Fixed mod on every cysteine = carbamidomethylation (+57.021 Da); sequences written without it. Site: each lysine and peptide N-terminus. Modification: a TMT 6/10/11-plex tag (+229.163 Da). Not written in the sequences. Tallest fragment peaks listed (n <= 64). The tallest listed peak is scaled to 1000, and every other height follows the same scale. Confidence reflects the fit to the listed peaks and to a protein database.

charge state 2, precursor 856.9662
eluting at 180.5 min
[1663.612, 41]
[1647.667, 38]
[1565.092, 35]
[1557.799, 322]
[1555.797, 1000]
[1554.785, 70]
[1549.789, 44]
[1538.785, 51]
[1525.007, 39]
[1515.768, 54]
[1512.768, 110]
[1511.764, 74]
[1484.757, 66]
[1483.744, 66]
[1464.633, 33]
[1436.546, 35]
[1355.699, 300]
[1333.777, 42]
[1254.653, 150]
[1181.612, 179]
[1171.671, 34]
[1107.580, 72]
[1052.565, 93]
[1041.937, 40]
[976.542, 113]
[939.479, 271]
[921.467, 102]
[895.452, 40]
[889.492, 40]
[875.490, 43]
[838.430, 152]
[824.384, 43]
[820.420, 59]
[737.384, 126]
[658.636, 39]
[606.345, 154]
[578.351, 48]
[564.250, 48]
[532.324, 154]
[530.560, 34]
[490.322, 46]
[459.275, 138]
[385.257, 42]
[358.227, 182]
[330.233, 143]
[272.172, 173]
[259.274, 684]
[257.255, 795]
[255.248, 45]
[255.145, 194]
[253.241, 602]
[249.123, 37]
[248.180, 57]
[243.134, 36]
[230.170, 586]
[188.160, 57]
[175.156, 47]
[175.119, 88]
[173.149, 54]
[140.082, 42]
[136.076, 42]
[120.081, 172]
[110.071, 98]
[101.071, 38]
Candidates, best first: {"QTFMTTIEFLPR": "99%"}
Mods: only the fixed ones
Precursor mass error: +0.5 ppm
Explained intensity: 43%
Bond coverage: 11 of 11
Measured neutral mass: 1711.918 Da
Stretches of unproven order: none
Fragment annotation:
y1+: 175.12
y2+: 272.17
y3+: 385.26
y4+: 532.32
y7+: 875.49
y8+: 976.54
y9+: 1107.58
y10+: 1254.65
y11+: 1355.70
b1+: 358.23
b2+: 459.28
b3+: 606.35
b4+: 737.38
b5+: 838.43
b6+: 939.48
b7+: 1052.57
b8+: 1181.61
y2-NH3+: 255.15
b5-H2O+: 820.42
b6-H2O+: 921.47
a1+: 330.23
a3+: 578.35
Imm-Q: 101.07
Imm-F: 120.08
intact tag: 230.17

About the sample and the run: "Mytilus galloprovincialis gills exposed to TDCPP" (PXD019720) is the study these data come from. Origin (species): Mytilus galloprovincialis. The sample: run type: fraction series; material: gills; mixed conditions: control, solvent control (acetone) and TDCPP 10 µg/L at 7 and 28 days; extract: high pH reversed-phase peptide fraction; fraction: fraction 7. Digestion: trypsin. The spectra were recorded on LTQ Orbitrap Elite.